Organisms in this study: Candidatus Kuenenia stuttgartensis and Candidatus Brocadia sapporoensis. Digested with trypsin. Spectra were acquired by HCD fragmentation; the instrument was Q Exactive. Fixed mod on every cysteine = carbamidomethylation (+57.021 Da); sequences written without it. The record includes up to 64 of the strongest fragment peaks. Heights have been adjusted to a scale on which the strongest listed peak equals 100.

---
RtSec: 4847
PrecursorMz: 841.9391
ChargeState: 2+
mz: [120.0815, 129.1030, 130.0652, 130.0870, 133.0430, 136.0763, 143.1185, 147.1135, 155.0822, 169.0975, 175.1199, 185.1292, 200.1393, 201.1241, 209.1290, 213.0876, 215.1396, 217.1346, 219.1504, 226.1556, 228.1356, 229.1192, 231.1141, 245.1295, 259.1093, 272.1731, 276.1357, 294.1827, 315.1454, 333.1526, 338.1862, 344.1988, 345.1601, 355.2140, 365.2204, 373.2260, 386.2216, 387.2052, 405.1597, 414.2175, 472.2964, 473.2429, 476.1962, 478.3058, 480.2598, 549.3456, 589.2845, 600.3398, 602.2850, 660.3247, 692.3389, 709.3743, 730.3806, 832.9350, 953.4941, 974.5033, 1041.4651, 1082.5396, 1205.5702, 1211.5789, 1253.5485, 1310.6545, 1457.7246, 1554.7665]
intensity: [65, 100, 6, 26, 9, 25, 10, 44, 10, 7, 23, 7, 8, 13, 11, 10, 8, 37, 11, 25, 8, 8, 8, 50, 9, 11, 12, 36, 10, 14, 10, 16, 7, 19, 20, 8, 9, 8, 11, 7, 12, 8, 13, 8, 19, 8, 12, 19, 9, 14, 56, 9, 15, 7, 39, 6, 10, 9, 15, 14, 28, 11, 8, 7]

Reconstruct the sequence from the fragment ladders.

Precursor record: m/z 841.9391 | charge 2+ | neutral mass 1681.864 Da.

The y-ion series, read from the C-terminus, with a start of 19.018 (water plus a proton):
y1 147.1135: +128.0957 = K
y2 294.1827: +147.0692 = F
y3 365.2204: +71.0377 = A
y4 478.3058: +113.0854 = L/I
y5 549.3456: +71.0398 = A
y6 709.3743: +160.0287 = C(+57.02)
y8 953.4941: +244.1198 = a mass that would fit F + P, or L/I + M
y9 1082.5396: +129.0455 = E
y10 1211.5789: +129.0393 = E
y11 1310.6545: +99.0756 = V
y12 1457.7246: +147.0701 = F
y13 1554.7665: +97.0419 = P
Step from the last y ion to MH+: 128.10 = K

b ladder as read from the N-terminus, with a proton (1.007) as the base:
b2 226.1556: +225.1483 = a mass that would fit K + P
b3 373.2260: +147.0704 = F
b4 472.2964: +99.0704 = V
b6 730.3806: +258.0842 = tentatively E + E
b8 974.5033: +244.1227 = a mass that would fit F + P, or L/I + M
b10 1205.5702: +231.0669 = a mass that would fit A + C(+57.02)

Combined: KPFVEE<244.1227>CALAFK. These steps give only the mass of each gap. Leu and Ile weigh the same, so both are written L.

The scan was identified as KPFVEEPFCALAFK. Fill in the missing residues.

PF weighs 244.121, for the gap of 244.1227.
Total: 1681.854 Da calculated, 1681.864 Da from the precursor.

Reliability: 99%
Identified fragments:
120.08 imm F
129.10 y1-18
130.09 y1-17
133.04 imm C(cam)
147.11 y1
185.13 internal AL
201.12 internal VE-28
209.13 b2-17
217.13 internal PF-28
226.16 b2
229.12 internal VE
245.13 internal PF
294.18 y2
344.20 internal PFV
345.16 internal CAL
355.21 b3-18
365.22 y3
373.23 b3
405.16 internal PFC
414.22 b7^2+
472.30 b4
473.24 internal PFVE
476.20 internal PFCA
478.31 y4
549.35 y5
589.28 internal PFCAL
602.29 internal PFVEE
660.32 internal PFCALA
692.34 y6-17
709.37 y6
730.38 b6
832.94 precursor-18^2+
953.49 y8
974.50 b8
1082.54 y9
1205.57 b10
1211.58 y10
1310.65 y11
1457.72 y12
1554.77 y13